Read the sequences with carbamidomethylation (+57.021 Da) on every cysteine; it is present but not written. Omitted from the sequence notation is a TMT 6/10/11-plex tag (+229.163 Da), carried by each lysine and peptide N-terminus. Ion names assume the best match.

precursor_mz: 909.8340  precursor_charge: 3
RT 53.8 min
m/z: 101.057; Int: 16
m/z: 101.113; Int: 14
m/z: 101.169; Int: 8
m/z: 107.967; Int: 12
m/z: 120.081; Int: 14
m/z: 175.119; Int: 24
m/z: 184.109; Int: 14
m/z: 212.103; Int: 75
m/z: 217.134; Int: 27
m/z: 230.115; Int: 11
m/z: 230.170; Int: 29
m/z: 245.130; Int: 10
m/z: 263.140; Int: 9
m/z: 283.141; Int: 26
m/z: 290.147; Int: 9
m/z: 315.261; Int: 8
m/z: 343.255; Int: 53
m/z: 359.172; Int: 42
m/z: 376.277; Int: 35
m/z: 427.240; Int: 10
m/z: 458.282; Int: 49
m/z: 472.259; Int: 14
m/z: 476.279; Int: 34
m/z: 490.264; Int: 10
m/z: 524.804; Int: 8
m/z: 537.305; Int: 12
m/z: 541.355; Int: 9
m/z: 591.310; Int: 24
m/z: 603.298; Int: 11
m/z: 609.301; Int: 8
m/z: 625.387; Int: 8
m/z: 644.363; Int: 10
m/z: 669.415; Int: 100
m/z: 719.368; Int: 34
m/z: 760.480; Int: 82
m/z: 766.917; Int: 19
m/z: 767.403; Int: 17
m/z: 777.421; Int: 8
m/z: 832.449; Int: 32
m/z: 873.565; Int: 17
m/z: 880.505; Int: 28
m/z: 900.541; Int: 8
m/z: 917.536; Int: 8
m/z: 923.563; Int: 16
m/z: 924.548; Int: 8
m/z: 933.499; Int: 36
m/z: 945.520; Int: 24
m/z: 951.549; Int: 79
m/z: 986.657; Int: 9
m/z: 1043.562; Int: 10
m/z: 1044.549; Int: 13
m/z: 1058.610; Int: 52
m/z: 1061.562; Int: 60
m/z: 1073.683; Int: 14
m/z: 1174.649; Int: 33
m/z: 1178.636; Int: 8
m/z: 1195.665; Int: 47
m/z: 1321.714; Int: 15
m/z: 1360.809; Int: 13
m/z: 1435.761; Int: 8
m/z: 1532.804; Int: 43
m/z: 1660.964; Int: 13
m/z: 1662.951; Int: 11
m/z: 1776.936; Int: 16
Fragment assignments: imm(F) = 120.081, y1 = 175.119, internal PN-CO = 184.109, internal PN = 212.103, internal PF-CO = 217.134, internal TQ = 230.115, intact tag = 230.170, internal PF = 245.130, internal PNA = 283.141, y2 = 290.147, a1 = 315.261, b1 = 343.255, internal FPN = 359.172, y4-H2O = 472.259, y4 = 490.264, b3 = 541.355, y5 = 591.310, internal PFPNF = 603.298, internal PTQPNA = 609.301, b4 = 669.415, y6 = 719.368, y13++ = 766.917, y7 = 832.449, b6 = 880.505, y8 = 933.499, b7 = 951.549, y9-H2O = 1043.562, y9 = 1061.562, y10 = 1174.649, b9-NH3 = 1178.636, b9 = 1195.665, y11 = 1321.714, y12 = 1435.761, y13 = 1532.804, y15 = 1776.936
Matches:
1) IPTQPNAPFPNFIQTIQTTVDR (confidence 0.99)
PTMs: only the fixed ones
Error: +7.6 ppm
Backbone bonds with an ion: 17 of 21
Residues the ladder does not order: P2-T3, P5-N6, P8-F9, T19-V20

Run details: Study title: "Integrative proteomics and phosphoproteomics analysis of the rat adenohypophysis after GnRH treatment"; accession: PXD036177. The biological material was derived from Rattus norvegicus. The sample: material: adenohypophysis; multiplexed conditions: negative control and GnRH (gonadorelin) treated. Proteolysis was carried out with trypsin. Fragmentation was carried out by HCD, with Q Exactive HF as the instrument.